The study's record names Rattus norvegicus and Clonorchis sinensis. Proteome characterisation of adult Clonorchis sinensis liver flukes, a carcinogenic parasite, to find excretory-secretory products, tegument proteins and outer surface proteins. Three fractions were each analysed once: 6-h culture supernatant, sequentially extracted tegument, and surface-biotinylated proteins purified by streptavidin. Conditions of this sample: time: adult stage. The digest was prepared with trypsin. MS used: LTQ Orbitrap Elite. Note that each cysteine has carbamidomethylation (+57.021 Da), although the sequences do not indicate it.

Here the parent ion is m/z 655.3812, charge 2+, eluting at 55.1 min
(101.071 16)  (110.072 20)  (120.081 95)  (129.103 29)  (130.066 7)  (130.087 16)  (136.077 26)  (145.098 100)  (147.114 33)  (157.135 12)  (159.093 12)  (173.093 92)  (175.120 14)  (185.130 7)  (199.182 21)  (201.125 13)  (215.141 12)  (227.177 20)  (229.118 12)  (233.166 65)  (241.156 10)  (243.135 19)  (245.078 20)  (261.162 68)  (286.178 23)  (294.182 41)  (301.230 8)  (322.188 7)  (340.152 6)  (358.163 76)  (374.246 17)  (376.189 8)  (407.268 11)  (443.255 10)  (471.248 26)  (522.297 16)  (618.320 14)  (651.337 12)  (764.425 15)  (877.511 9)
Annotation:
| m/z | ion |
|---|---|
| 147.114 | y1 |
| 294.182 | y2 |
| 407.268 | y3 |
| 522.297 | y4 |
| 651.337 | y5 |
| 764.425 | y6 |
| 877.511 | y7 |
| 173.093 | b2 |
| 286.178 | b3 |
| 129.103 | y1-18 |
| 130.087 | y1-17 |
| 145.098 | a2 |
| 157.135 | int AI-28 |
| 185.130 | int AI |
| 199.182 | int LL-28 |
| 201.125 | int DL-28 |
| 215.141 | int LE-28 |
| 227.177 | int LL |
| 229.118 | int DL |
| 233.166 | int IF-28 |
| 243.135 | int LE |
| 245.078 | int ED |
| 261.162 | int IF |
| 340.152 | int LED-18 |
| 358.163 | int LED |
| 374.246 | int IFL |
| 376.189 | int DLF |
| 471.248 | int LLED |
| 120.081 | imm. F |
ID: TAIFLLEDLFK (99%)
Modified residues: none
Theoretical neutral mass: 1308.7329 Da
Explained intensity: 86%
Neutral mass: 1308.748 Da